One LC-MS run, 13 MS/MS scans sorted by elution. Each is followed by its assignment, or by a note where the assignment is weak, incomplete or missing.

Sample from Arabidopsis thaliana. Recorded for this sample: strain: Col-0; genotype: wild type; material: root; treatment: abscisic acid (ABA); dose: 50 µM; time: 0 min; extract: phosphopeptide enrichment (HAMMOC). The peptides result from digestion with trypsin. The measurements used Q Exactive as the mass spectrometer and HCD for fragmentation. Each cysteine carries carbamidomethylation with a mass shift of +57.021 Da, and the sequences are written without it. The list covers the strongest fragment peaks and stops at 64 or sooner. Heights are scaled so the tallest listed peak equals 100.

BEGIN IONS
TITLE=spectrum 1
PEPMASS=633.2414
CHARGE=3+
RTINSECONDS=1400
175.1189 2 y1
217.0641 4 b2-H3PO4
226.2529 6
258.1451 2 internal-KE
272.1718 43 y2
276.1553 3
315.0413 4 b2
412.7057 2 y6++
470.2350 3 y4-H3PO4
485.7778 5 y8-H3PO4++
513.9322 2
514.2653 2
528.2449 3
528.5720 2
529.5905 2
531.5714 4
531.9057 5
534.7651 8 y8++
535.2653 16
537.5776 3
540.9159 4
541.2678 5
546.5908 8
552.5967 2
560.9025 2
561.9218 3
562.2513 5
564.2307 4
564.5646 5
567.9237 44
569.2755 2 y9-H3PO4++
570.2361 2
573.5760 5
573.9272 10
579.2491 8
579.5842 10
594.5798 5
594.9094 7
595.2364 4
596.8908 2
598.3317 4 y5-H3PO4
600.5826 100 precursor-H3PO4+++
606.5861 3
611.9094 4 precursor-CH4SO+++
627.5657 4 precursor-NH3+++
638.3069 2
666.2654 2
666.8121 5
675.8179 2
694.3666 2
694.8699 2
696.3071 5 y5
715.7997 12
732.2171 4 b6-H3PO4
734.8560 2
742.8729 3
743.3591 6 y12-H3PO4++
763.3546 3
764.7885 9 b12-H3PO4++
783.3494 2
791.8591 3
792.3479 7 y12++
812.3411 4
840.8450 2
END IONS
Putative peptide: M[Oxidation]S[Phospho]PNHS[Phospho]PFKKES[Phospho]PR
Match probability: 99%
Other contenders: none

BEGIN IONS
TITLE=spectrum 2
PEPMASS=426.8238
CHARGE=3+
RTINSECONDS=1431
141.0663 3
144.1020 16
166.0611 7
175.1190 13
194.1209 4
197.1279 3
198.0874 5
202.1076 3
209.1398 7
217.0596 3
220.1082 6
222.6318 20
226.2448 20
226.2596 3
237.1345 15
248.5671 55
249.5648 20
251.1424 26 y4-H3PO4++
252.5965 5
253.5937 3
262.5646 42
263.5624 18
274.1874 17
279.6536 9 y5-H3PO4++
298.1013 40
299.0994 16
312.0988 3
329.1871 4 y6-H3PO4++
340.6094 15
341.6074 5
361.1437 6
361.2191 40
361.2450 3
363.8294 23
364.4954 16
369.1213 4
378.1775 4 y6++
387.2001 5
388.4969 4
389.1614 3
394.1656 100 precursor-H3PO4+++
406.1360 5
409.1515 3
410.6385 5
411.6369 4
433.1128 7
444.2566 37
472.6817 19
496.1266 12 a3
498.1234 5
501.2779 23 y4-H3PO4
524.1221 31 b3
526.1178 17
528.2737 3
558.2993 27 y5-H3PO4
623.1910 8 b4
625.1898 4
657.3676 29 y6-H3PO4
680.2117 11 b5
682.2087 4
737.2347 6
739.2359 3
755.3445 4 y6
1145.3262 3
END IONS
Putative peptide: T[Phospho]VY[Phospho]VGS[Phospho]REK
Match probability: 25%
Other contenders: none

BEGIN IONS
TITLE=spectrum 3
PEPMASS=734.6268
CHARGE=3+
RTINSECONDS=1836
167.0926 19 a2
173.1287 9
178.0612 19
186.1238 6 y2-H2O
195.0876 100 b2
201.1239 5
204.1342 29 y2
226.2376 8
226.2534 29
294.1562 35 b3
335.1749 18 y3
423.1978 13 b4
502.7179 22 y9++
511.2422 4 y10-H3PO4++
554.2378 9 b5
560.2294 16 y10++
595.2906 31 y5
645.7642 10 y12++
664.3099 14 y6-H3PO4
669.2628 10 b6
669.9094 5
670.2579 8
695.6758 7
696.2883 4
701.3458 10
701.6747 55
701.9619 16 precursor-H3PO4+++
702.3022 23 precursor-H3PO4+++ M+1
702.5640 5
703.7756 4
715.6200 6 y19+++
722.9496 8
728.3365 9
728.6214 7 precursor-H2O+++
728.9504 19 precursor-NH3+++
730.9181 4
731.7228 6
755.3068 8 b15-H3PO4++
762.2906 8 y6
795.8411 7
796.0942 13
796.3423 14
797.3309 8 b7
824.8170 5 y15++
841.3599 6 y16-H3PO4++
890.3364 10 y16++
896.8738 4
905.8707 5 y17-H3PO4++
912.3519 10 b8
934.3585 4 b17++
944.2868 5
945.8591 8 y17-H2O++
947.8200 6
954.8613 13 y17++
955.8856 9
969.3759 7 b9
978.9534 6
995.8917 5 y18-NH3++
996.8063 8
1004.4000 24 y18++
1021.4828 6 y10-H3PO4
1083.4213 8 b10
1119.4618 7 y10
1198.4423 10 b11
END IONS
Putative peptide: GHVEMDQDGNN[Deamidated]GGKS[Phospho]PYMGK
Match probability: 90%
Other contenders: none

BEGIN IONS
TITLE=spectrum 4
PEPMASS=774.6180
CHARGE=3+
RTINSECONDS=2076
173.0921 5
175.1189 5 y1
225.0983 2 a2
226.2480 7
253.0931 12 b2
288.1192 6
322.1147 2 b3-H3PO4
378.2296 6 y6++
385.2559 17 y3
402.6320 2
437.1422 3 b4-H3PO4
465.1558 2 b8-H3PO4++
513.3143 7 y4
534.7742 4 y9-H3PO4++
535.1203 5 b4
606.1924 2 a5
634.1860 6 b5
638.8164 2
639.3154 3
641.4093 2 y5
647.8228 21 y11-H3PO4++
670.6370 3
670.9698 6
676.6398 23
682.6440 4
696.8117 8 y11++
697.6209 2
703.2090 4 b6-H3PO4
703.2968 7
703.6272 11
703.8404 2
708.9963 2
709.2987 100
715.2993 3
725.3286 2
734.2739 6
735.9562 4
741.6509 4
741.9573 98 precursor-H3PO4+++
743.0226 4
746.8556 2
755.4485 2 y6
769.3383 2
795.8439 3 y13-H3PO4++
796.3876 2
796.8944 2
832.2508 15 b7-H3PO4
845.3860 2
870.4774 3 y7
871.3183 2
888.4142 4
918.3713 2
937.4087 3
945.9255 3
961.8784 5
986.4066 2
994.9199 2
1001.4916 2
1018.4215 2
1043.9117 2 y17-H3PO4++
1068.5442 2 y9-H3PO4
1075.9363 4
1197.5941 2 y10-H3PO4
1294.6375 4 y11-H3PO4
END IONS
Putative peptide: HDS[Phospho]DVS[Phospho]EPES[Phospho]EDNKQPLR
Match probability: 98%
Other contenders: none

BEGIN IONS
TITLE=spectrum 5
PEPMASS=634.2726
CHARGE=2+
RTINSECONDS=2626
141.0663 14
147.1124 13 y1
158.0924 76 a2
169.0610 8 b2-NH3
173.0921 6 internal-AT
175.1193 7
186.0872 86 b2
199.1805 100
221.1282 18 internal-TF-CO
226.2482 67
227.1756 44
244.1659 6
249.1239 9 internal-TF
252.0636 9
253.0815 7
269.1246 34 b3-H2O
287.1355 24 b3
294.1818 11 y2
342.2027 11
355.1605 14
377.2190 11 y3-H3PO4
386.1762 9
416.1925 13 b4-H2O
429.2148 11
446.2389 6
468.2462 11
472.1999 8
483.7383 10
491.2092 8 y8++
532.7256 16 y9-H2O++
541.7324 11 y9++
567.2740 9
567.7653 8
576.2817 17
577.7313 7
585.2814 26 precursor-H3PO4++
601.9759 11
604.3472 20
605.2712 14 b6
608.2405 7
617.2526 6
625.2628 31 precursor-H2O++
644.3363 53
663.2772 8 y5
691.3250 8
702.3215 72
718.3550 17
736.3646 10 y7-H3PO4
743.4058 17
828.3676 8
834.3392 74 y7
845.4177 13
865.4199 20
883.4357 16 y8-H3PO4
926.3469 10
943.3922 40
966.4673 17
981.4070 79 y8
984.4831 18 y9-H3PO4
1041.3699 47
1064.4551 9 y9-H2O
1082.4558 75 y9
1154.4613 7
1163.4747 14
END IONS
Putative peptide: NATFGNTST[Phospho]FK
Match probability: 65%
Other contenders: NATFGNTS[Phospho]TFK (20%); NATFGNT[Phospho]STFK (10%)
The site of the modification is ambiguous.

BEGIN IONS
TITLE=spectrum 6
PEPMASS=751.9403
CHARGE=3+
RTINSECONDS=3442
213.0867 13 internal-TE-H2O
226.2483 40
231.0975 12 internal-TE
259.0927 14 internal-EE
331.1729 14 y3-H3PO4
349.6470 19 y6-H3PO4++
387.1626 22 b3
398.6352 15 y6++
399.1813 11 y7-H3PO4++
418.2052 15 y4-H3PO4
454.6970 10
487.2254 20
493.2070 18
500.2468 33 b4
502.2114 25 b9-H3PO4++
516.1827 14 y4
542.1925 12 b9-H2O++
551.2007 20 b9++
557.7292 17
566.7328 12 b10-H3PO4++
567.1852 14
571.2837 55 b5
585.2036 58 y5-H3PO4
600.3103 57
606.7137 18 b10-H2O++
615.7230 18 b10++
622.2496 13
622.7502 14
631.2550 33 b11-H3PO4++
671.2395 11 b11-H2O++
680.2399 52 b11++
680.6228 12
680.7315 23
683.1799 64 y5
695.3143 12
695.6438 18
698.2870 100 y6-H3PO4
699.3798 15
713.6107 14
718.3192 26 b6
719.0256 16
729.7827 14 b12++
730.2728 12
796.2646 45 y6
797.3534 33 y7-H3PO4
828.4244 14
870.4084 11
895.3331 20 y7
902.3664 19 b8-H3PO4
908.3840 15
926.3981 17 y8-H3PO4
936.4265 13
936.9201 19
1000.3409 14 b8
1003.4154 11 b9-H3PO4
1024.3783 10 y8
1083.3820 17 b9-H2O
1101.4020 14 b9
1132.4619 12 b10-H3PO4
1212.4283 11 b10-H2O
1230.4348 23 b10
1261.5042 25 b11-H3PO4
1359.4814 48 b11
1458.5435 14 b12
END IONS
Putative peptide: RDDIAM[Oxidation]S[Phospho]DTEEVLS[Phospho]SSS[Phospho]R
Match probability: 65%
Other contenders: RDDIAM[Oxidation]S[Phospho]DTEEVLS[Phospho]SS[Phospho]SR (25%)
The site of the modification is ambiguous.

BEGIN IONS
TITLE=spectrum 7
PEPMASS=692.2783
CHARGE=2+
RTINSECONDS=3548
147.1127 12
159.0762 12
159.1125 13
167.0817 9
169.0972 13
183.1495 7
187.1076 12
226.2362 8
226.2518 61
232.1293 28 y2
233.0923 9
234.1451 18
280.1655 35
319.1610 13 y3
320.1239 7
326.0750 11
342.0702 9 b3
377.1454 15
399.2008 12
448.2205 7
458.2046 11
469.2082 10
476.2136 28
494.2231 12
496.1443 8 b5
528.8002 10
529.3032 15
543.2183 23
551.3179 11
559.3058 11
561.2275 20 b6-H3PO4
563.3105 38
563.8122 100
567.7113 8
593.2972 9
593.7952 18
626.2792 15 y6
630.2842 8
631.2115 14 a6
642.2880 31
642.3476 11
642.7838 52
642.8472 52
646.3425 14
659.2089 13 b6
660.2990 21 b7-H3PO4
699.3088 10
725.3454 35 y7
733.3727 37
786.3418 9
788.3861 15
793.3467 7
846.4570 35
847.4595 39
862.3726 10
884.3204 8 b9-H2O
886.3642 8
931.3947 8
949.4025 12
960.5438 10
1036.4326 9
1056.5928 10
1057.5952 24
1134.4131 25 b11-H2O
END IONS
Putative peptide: SSS[Phospho]PGYVGSYSVN
Match probability: 65%
Other contenders: SS[Phospho]SPGYVGSYSVN (20%); S[Phospho]SSPGYVGSYSVN (10%)
The site of the modification is ambiguous.

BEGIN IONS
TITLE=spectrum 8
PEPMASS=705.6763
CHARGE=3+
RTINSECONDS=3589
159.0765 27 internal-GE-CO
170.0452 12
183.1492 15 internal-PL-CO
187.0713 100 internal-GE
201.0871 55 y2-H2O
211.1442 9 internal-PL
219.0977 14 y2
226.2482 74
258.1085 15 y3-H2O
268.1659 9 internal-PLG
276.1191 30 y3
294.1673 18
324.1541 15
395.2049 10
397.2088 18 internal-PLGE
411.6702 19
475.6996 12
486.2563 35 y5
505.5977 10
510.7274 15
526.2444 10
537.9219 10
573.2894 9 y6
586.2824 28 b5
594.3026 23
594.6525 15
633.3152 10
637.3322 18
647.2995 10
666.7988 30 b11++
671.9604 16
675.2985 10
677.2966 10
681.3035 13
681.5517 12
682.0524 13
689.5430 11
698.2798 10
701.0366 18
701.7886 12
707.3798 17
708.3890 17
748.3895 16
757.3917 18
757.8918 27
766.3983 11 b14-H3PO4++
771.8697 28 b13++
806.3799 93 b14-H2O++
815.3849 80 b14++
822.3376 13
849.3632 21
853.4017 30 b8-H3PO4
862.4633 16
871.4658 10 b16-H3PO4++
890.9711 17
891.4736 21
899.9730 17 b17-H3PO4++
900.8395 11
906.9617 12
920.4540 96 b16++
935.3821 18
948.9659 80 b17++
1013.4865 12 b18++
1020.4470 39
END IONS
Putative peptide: KQEEAPS[Phospho]TPQRPLSPLGEA
Match probability: 45%
Other contenders: KQEEAPST[Phospho]PQRPLSPLGEA (45%)
The site of the modification is ambiguous.

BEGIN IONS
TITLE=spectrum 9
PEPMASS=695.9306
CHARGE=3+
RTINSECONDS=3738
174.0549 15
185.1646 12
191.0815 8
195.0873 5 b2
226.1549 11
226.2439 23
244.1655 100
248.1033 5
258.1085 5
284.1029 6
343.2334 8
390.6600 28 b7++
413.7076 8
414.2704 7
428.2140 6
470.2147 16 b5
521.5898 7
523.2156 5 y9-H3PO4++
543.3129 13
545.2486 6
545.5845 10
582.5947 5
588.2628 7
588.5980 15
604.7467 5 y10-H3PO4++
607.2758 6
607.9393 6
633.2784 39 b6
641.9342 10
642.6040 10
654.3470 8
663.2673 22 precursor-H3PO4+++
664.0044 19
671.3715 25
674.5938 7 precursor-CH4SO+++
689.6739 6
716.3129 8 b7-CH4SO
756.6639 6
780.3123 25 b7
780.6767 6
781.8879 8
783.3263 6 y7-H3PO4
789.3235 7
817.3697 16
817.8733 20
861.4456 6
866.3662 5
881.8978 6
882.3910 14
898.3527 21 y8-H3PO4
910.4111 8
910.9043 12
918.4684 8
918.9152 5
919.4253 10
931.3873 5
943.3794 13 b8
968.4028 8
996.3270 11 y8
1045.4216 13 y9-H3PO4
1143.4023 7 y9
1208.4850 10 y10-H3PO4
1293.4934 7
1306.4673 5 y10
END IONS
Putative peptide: HGGFAYM[Oxidation]YFDDDES[Phospho]HKA
Match probability: 90%
Other contenders: none
Peptide ends: one end was not made by the enzyme

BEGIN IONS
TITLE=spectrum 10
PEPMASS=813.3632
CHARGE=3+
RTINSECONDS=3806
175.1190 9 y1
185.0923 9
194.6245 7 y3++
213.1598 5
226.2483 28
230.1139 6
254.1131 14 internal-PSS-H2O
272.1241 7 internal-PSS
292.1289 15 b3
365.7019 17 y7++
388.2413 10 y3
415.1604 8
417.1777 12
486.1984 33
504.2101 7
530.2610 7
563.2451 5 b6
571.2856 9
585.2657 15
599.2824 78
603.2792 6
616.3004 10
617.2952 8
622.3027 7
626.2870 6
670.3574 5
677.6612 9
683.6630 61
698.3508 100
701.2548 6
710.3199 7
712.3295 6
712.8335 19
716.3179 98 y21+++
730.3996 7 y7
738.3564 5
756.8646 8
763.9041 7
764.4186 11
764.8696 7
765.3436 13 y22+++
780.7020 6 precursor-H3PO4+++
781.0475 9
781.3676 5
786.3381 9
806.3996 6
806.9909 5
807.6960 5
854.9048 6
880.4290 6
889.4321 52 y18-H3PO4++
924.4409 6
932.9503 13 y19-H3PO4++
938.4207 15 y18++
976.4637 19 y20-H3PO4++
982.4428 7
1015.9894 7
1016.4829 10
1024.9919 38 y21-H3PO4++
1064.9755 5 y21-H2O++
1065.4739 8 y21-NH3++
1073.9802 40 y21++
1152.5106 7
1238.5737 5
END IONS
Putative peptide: SGFPSSPSVDS[Phospho]LHGASN[Deamidated]GVADGRR
Match probability: 45%
Other contenders: none

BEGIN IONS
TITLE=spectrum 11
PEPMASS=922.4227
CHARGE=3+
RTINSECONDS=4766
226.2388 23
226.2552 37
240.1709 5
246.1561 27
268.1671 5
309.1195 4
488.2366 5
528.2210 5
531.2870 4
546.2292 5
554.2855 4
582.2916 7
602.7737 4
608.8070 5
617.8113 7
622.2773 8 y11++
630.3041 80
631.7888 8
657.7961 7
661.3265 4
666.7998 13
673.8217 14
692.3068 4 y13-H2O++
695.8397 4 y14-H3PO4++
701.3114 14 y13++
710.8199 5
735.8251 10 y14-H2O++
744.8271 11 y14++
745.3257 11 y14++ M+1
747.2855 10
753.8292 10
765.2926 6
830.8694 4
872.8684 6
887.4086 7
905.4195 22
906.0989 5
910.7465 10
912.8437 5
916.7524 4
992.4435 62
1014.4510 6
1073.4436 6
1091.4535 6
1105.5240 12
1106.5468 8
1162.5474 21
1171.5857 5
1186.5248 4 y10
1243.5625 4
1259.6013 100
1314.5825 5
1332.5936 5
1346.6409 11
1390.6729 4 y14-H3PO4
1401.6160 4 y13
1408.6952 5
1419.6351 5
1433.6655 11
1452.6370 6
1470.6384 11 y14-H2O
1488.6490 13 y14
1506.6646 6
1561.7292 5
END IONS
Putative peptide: SASPVSESTTTRASASGGQINS[Phospho]EFVRG with an M+2 precursor
Match probability: 65%
Other contenders: none

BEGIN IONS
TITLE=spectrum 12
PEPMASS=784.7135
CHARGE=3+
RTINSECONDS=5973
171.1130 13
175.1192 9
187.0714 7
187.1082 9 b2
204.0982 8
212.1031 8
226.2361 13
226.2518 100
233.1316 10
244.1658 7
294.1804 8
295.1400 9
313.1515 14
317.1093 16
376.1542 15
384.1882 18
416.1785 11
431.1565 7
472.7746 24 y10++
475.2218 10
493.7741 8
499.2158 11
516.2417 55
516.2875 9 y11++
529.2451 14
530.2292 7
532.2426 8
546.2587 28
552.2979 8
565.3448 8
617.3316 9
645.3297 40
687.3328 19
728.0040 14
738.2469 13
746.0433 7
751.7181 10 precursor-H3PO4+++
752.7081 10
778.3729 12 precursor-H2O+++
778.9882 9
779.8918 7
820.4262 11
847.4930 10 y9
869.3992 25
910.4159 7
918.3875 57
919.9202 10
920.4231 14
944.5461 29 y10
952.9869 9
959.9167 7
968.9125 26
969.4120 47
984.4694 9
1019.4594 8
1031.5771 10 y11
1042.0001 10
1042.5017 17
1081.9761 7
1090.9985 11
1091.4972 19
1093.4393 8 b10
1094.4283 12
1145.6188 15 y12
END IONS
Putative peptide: SVSSS[Phospho]PAPNWLNSPGSSSGLIVK with an M+1 precursor
Match probability: 45%
Other contenders: SVSS[Phospho]SPAPNWLNSPGSSSGLIVK with an M+1 precursor (15%); SVS[Phospho]SSPAPNWLNSPGSSSGLIVK with an M+1 precursor (10%)
The site of the modification is ambiguous.

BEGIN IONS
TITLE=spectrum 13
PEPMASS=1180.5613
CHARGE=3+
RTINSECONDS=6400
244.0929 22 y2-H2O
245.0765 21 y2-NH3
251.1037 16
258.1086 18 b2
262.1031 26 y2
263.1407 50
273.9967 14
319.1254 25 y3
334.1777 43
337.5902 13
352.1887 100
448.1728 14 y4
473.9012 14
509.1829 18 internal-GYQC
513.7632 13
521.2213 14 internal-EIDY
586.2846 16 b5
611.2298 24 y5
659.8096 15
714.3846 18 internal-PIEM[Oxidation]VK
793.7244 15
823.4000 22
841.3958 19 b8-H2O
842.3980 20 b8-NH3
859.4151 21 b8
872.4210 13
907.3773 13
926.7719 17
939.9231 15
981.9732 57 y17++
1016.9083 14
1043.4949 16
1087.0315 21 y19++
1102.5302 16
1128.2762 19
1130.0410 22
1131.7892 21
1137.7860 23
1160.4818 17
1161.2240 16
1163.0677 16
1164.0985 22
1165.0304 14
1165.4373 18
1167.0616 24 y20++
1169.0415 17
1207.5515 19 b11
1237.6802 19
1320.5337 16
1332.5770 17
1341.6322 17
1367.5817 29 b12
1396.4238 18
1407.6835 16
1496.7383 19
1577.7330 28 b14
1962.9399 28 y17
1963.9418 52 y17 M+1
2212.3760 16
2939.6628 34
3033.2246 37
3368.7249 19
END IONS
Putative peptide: EQLNTSSVGYQCPIPIEM[Oxidation]VKPLAEIDYEGQD
Match probability: 90%
Other contenders: none
Peptide ends: one end was not made by the enzyme